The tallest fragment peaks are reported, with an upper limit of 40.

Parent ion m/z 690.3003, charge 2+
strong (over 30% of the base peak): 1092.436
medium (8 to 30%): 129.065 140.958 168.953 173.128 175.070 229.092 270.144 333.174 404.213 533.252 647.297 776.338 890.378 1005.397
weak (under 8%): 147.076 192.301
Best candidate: SSISDNENEAGEK (99%)
Modifications: none
Molecular formula: C53H86N16O27
Precursor mass error: +0.9 ppm
Intensity explained: 84%
Cleavages seen: 9 of 12
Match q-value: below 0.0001
Protein: Glycerol uptake/efflux facilitator protein (FPS1, P23900)
Location: 598-610
Protein's organism: Saccharomyces cerevisiae
Precursor neutral mass: 1378.586 Da
Order not fixed by the main ion series: G11-K13
Ions assigned: 129.065 is int AG, 147.076 is a2, 175.070 is b2, 270.144 is b3-H2O, 333.174 is y3, 404.213 is y4, 533.252 is y5, 647.297 is y6, 776.338 is y7, 890.378 is y8, 1005.397 is y9, 1092.436 is y10

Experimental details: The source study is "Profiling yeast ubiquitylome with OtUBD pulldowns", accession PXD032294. In terms of species, the sample is from Saccharomyces cerevisiae. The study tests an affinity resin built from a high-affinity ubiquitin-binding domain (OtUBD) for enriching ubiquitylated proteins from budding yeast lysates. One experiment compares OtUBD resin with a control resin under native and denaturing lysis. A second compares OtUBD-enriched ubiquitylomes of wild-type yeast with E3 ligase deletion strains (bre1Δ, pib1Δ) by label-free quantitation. Conditions of this sample: material: whole cell lysate, affinity pulldown eluate; medium: YPD; time: mid-exponential phase. Digested with trypsin. Data were collected on Q Exactive.